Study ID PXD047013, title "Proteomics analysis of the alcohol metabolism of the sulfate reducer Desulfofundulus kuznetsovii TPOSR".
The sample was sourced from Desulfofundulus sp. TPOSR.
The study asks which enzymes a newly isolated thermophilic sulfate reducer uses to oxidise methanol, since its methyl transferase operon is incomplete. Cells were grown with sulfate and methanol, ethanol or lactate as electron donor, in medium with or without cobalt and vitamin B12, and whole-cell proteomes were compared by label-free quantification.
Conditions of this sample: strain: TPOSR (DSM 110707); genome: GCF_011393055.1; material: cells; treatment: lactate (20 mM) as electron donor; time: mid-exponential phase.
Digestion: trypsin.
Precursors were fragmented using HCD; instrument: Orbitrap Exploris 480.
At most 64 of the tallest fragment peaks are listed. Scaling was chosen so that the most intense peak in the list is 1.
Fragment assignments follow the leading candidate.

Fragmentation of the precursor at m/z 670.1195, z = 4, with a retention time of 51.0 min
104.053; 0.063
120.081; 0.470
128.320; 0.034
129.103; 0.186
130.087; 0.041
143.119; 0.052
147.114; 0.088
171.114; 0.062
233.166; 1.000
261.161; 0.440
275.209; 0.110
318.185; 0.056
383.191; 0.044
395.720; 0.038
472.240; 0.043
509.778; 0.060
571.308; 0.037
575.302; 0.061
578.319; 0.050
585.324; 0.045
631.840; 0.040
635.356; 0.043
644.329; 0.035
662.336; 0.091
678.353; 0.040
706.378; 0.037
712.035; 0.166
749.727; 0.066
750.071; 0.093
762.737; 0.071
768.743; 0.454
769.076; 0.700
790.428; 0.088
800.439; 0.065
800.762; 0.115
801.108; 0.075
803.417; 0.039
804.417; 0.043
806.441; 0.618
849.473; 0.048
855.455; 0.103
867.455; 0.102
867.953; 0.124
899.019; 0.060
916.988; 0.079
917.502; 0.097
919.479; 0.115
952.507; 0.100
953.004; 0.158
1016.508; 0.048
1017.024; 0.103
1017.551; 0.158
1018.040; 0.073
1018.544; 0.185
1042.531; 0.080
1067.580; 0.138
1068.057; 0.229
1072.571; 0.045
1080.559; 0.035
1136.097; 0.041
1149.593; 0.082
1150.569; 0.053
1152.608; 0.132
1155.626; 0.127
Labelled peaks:
| m/z | ion |
|---|---|
| 147.114 | y1 +K |
| 275.209 | y2 +K |
| 662.336 | y5 +EEE |
| 790.428 | y6 +K |
| 395.720 | y6(2+) |
| 919.479 | y7 +E |
| 1018.544 | y8 +V |
| 509.778 | y8(2+) |
| 1149.593 | y9 +M |
| 575.302 | y9(2+) |
| 631.840 | y10(2+) +I |
| 803.417 | y13(2+) +DVE |
| 867.455 | y14(2+) +K |
| 916.988 | y15(2+) +V |
| 952.507 | y16(2+) +A |
| 1017.024 | y17(2+) +E |
| 678.353 | y17(3+) |
| 712.035 | y18(3+) +T |
| 749.727 | y19(3+) +L |
| 1152.608 | y20(2+) +G |
| 768.743 | y20(3+) |
| 806.441 | y21(3+) +I |
| 855.455 | y22(3+) +F |
| 261.161 | b2 +LF |
| 129.103 | y1-18 |
| 130.087 | y1-17 |
| 644.329 | y5-18 |
| 585.324 | b11-18(2+) |
| 635.356 | b12-17(2+) |
| 233.166 | a2 |
| 143.119 | int IG-28 |
| 171.114 | int IG |
| 318.185 | int FIG |
| 472.240 | int KDVE |
| 104.053 | Imm-M |
| 120.081 | Imm-F |
| 769.076 | y20(3+) 13C |
| 867.953 | y14(2+) 13C |
| 953.004 | y16(2+) 13C |
Top hit: LFIGLTEAVKDVEIMVEKEEEKK - 99%
Formula: C120H201N27O39S | Calculated monoisotopic mass: 2676.4296 Da | Explained intensity: 77% | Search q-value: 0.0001 | Observed mass: 2676.449 Da